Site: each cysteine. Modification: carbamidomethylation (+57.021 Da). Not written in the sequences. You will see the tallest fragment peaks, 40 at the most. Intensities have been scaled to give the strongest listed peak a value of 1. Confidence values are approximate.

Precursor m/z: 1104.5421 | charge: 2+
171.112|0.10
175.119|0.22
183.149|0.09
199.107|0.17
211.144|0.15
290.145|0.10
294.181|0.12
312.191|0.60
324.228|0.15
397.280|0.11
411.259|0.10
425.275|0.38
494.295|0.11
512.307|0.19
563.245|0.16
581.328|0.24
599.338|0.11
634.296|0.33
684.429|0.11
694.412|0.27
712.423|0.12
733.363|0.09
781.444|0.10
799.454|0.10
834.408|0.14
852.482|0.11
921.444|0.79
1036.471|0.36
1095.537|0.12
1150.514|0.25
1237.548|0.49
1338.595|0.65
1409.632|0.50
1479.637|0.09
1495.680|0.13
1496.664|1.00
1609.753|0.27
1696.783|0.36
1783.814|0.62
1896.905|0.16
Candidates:
1) TPLLSSLSATSNN[Deamidated]STVACIDR 98%
Calculated monoisotopic mass: 2207.0740 Da; Error: -2.0 ppm; From protein: Epidermal growth factor receptor (EGFR, P00533)
Labelled peaks:
171.112|0.10 a(2)
175.119|0.22 y(1)
183.149|0.09 int PL-CO
199.107|0.17 b(2)
211.144|0.15 int PL
290.145|0.10 y(2)
294.181|0.12 b(3)-H2O
312.191|0.60 b(3)
324.228|0.15 int PLL
397.280|0.11 a(4)
411.259|0.10 int PLLS
425.275|0.38 b(4)
494.295|0.11 b(5)-H2O
512.307|0.19 b(5)
563.245|0.16 unknown
581.328|0.24 b(6)-H2O
599.338|0.11 b(6)
634.296|0.33 y(5)
684.429|0.11 a(7)
694.412|0.27 b(7)-H2O
712.423|0.12 b(7)
733.363|0.09 y(6)
781.444|0.10 b(8)-H2O
799.454|0.10 b(8)
834.408|0.14 y(7)
852.482|0.11 b(9)-H2O
921.444|0.79 y(8)
1036.471|0.36 y(9)
1095.537|0.12 parent-H2O(2+)
1150.514|0.25 y(10)
1237.548|0.49 y(11)
1338.595|0.65 y(12)
1409.632|0.50 y(13)
1479.637|0.09 y(14)-NH3
1495.680|0.13 unknown
1496.664|1.00 y(14)
1609.753|0.27 y(15)
1696.783|0.36 y(16)
1783.814|0.62 y(17)
1896.905|0.16 y(18)

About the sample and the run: This sample is of Homo sapiens origin. Conditions of this sample: material: cells; genotype: EGFR Y998A; extract: EGFR immunoprecipitate; method: AP-MS, Q Exactive. Protease used: trypsin. These are HCD spectra.